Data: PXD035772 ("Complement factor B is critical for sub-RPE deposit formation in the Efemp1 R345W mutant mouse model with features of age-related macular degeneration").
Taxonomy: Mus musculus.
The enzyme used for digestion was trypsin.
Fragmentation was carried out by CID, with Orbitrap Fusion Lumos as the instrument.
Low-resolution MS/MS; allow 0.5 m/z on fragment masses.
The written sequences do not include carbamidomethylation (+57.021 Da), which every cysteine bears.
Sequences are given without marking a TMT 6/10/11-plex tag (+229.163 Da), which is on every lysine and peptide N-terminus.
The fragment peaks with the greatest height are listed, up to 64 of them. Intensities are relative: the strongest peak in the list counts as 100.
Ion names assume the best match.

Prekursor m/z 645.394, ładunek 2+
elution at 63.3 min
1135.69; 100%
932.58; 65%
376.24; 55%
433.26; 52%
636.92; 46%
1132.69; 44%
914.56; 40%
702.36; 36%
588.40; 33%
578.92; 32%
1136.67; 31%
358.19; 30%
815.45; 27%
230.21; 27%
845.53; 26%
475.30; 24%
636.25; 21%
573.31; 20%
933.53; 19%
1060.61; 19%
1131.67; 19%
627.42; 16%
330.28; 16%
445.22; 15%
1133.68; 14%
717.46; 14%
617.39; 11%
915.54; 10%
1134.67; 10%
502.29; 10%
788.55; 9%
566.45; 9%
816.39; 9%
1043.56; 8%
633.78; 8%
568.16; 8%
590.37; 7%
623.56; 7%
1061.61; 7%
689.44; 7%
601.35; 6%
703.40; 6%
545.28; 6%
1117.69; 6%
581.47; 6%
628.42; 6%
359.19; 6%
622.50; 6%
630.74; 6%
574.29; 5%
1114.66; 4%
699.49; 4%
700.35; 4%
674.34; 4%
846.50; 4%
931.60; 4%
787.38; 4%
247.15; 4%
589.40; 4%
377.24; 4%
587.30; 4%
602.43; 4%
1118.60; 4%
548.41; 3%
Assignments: 330.28 (a1), 358.19 (b1), 376.24 (y1), 377.24 (y1 13C), 445.22 (b2), 475.30 (y2), 502.29 (b3), 545.28 (a4), 573.31 (b4), 574.29 (b4 13C), 588.40 (y3), 589.40 (y3 13C), 636.25 (prec-18^2), 674.34 (a5), 699.49 (y4-18), 702.36 (b5), 703.40 (b5 13C), 717.46 (y4), 788.55 (y5), 815.45 (b6), 816.39 (b6 13C), 845.53 (y6), 846.50 (y6 13C), 914.56 (b7), 932.58 (y7), 933.53 (y7 13C)
Peptide call: QSGAELVK - 99%
Mods: only the fixed ones
Calculated mass: 1288.7756 Da
Backbone bonds with an ion: 7 of 7
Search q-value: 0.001
Observed mass: 1288.773 Da